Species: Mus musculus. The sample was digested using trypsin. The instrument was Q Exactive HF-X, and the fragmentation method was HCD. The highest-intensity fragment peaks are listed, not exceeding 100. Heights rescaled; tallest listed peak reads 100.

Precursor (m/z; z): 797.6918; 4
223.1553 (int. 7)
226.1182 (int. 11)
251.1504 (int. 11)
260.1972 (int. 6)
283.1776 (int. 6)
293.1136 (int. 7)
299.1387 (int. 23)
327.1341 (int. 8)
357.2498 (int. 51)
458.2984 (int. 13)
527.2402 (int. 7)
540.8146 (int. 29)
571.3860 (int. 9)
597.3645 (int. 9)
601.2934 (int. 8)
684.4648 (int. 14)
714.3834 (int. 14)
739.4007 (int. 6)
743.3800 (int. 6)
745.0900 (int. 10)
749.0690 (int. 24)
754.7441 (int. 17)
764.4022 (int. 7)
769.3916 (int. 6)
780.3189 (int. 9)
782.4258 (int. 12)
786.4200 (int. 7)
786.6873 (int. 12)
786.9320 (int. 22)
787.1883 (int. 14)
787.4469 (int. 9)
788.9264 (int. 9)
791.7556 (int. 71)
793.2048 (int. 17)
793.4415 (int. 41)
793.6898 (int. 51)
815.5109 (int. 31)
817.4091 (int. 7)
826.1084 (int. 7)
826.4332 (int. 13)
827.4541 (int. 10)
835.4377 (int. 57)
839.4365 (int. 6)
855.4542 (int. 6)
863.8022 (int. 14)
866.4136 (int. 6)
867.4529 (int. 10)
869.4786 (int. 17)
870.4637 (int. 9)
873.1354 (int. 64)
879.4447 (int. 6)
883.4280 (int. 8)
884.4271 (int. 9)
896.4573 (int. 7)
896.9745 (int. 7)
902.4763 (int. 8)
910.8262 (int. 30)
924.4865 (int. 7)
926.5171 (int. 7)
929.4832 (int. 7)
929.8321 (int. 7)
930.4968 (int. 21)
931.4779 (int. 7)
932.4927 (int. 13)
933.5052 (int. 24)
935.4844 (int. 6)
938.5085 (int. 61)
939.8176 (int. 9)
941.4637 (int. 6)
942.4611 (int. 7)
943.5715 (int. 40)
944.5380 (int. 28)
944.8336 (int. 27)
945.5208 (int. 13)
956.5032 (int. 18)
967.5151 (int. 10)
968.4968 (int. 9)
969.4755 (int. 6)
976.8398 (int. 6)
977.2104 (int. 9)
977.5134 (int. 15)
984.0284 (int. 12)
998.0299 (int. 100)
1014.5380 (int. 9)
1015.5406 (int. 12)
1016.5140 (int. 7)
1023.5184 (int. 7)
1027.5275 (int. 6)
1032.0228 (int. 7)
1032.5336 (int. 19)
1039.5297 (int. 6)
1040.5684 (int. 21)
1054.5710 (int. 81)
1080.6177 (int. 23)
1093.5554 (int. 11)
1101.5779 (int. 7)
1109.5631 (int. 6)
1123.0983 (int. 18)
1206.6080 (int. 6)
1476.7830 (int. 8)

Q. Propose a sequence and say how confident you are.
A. SLERDIIEGGSLRTPLQELHQMILTPIK
Probability: 99%

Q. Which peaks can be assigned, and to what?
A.
mz,ion
998.0299,b18^2+
1054.5710,b19^2+
791.7556,b21^3+
873.1354,b23^3+
835.4377,b22^3+
793.6898,p-17^4+ isotope
357.2498,y3
793.4415,p-17^4+
943.5715,y8
815.5109,y7
910.8262,b24^3+
540.8146,y9^2+
933.5052,b17^2+
749.0690,b20^3+
1080.6177,y9
956.5032,b8
1123.0983,b20^2+
869.4786,b16^2+
684.4648,y6
714.3834,b6
458.2984,y4
251.1504,internal LH
827.4541,b7
597.3645,y10^2+
571.3860,y5
601.2934,b5
223.1553,internal LH-28
764.4022,b14^2+
260.1972,y2

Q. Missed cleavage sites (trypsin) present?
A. Uncut after R4 and R13; total 2.

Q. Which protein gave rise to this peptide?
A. Protein Smaug homolog 1 (Samd4a, Q8CBY1), residues 389 to 416 (shared; other genes: 1).

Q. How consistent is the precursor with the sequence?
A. Theory gives m/z 797.6931; the error is then -1.7 ppm.